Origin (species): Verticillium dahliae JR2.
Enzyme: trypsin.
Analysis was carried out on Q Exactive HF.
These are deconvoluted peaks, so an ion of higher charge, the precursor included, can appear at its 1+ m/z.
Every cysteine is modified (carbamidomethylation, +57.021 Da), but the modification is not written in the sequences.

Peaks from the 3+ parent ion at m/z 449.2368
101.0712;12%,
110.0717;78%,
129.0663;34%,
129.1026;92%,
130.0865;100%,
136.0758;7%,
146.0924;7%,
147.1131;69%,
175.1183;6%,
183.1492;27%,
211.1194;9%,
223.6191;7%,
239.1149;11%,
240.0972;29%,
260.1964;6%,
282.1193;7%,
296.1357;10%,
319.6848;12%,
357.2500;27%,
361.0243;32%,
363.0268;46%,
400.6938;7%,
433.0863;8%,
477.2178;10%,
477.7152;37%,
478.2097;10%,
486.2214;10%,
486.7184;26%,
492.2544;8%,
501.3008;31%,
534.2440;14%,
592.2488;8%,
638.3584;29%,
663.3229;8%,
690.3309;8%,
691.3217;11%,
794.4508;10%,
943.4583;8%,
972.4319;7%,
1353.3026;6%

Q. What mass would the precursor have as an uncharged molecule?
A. Using (m/z − 1.00728) × 3, the mass is 1344.689 Da.

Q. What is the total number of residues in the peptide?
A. 13 amino acid residues.

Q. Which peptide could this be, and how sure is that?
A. QQGTHGVHGSPLK (prob. 99%)

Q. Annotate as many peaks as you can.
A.
101.0712 → a1
110.0717 → immonium H
129.1026 → y1-18
130.0865 → y1-17
147.1131 → y1
239.1149 → b2-18
240.0972 → b2-17
260.1964 → y2
282.1193 → int(HGS)
296.1357 → b3-18
319.6848 → y6(2+)
357.2500 → y3
486.2214 → b10-18(2+)
486.7184 → b10-17(2+)
501.3008 → y5
534.2440 → b5-18
592.2488 → b6-17
638.3584 → y6
690.3309 → b7-18
691.3217 → b7-17
794.4508 → y8
972.4319 → b10-17

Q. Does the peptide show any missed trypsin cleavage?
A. The peptide contains none.